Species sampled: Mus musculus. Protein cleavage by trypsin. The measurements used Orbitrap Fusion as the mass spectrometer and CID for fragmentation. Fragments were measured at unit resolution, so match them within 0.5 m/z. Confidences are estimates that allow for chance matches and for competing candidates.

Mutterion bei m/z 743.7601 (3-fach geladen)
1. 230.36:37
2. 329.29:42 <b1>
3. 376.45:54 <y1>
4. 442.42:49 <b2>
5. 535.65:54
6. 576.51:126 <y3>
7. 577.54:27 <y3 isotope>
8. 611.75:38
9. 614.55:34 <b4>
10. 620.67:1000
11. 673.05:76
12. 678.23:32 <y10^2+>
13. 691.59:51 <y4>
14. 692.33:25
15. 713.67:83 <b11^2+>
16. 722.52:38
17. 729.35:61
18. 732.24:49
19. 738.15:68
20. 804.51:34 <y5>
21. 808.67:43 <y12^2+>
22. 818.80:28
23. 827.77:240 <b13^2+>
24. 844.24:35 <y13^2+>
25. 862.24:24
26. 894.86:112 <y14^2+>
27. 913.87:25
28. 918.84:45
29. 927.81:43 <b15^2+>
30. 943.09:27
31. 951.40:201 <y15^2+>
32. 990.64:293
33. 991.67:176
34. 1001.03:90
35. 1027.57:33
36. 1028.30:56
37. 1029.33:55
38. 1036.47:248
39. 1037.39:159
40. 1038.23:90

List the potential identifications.
1) (tmt)-VITAFNEGLNHLDSLK(tmt) | 0.99